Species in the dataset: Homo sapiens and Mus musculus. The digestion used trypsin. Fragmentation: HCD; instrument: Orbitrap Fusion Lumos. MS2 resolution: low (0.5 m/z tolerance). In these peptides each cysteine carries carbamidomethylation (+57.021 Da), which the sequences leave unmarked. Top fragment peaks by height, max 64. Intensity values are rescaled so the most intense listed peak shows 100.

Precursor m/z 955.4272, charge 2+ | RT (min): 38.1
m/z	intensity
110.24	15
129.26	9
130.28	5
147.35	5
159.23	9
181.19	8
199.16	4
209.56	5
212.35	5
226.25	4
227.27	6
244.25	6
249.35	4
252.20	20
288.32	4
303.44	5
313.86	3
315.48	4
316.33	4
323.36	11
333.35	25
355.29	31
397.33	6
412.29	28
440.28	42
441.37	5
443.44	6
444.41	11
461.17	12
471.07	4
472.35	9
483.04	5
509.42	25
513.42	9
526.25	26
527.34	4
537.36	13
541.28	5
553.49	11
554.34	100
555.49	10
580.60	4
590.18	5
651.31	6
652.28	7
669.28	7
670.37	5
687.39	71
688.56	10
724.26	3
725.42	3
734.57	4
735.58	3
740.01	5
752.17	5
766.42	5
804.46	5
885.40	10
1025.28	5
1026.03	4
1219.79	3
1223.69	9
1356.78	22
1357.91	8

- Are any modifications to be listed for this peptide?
  No reportable modification.

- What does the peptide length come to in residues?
  It has 17 residues.

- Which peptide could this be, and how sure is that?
  ACAHNPTGTDPTPEQWK
Match confidence: firm

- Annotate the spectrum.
  b5+ (554.34); y5+ (687.39); b4+ (440.28); a4+ (412.29); a5+ (526.25); y2+ (333.35); y12+ (1356.78); immonium H (110.24); b5-NH3+ (537.36); y3+ (461.17); y3-NH3+ (444.41); b5+ iso1 (555.49); y5+ iso1 (688.56); y7+ (885.40); y1-H2O+ (129.26); b12+ (1223.69); immonium W (159.23); b10++ (513.42); y12+ iso1 (1357.91); y3-H2O+ (443.44); b6+ (651.31); b4+ iso1 (441.37); y1+ (147.35); y14++ (804.46); b7-H2O+ (734.57)

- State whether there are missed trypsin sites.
  Missed sites: 0.